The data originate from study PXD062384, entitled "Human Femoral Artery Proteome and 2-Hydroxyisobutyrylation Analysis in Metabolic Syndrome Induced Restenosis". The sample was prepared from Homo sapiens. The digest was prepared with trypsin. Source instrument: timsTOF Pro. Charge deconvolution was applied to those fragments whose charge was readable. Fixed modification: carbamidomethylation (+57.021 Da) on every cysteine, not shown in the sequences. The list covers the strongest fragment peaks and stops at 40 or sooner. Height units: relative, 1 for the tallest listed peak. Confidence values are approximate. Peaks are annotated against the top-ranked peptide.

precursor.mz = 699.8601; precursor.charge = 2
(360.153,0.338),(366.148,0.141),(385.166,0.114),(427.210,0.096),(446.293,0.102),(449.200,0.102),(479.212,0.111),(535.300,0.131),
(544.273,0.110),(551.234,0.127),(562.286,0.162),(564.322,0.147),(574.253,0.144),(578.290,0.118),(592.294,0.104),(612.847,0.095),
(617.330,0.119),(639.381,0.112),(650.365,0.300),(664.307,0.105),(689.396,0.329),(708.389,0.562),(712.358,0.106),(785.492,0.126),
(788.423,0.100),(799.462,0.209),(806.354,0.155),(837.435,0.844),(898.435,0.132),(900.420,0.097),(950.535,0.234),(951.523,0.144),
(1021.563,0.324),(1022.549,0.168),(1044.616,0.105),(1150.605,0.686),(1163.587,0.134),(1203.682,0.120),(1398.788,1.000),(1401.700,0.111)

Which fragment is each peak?
| m/z | ion |
|---|---|
| 446.293 | y4 |
| 708.389 | y6 |
| 837.435 | y7 |
| 950.535 | y8 |
| 1021.563 | y9 |
| 1150.605 | y10 |
| 449.200 | b4 |
| 562.286 | b5 |
| 617.330 | y11-H2O^2 |
| 360.153 | b3-H2O |
| 544.273 | b5-H2O |

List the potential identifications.
1. FTEALEFN[+0.9840]TVVK 95%

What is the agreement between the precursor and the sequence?
The calculated m/z equals 699.8612; accordingly, the error equals -1.6 ppm.